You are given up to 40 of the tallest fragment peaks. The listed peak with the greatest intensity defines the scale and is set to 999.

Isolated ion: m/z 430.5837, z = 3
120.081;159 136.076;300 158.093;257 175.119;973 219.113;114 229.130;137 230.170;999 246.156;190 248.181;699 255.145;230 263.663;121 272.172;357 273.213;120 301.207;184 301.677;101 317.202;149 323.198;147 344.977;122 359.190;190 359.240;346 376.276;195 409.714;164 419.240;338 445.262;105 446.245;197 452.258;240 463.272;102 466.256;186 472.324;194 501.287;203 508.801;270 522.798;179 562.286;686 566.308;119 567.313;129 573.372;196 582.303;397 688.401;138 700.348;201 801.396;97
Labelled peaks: 175.12: y1 | 246.16: y2 | 359.24: y3 | 472.32: y4 | 573.37: y5 | 688.40: y6 | 317.20: b1 | 446.25: b2 | 301.68: b3^2+ | 359.19: b4^2+ | 409.71: b5^2+ | 466.26: b6^2+ | 522.80: b7^2+ | 158.09: y1-17 | 229.13: y2-17 | 700.35: b4-17 | 801.40: b5-17 | 230.17: intact tag
Peptide call: [TMT6plex]-SERDTLLAR
Assignment confidence: secure, 99%
Modified residues: a TMT 6/10/11-plex tag on the N-terminus; Precursor error: -0.7 ppm; Bonds covered: 8 of 8; Residues the ladder does not order: none

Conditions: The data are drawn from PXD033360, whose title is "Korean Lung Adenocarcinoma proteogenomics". The sample is from Homo sapiens. The sample: material: lung tissue; clinical group: never-smoker lung adenocarcinoma without EGFR or ALK alteration; extract: tryptic peptides, high-pH reversed-phase fraction, global proteome; fraction: 23. Proteins were proteolysed with trypsin. Run on Q Exactive, fragmented with HCD.